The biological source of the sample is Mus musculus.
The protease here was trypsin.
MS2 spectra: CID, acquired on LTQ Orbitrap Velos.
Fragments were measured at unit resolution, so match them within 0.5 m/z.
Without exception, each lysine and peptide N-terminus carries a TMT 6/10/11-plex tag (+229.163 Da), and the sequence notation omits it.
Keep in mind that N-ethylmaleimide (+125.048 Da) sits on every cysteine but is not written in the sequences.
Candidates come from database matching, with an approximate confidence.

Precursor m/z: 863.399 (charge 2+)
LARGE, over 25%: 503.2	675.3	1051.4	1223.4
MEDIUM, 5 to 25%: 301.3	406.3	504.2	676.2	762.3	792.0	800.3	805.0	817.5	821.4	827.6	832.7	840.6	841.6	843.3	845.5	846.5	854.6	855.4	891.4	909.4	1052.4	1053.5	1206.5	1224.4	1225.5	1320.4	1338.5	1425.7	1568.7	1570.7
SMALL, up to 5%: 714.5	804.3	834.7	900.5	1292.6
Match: ASN(+0.98)GDSFPWNNMR, confident, 99%
Modified residues: deamidation on N3; Formula: C71[13C]4H109N20[15N]O24S; Monoisotopic mass: 1724.7780 Da; Cleavages seen: 6 of 12; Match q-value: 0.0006; Measured neutral mass: 1724.783 Da; Order not shown by the fragments: G4-D5, P8-R13
Fragment assignments:
  301.3 b1
  503.2 b3
  504.2 b3+i
  675.3 b5
  676.2 b5+i
  762.3 b6
  800.3 y6-17
  817.5 y6
  854.6 p-18(2+)
  891.4 b7-18
  909.4 b7
  1051.4 y8
  1052.4 y8+i
  1206.5 y10-17
  1223.4 y10
  1224.4 y10+i
  1320.4 y11-18
  1338.5 y11
  1425.7 y12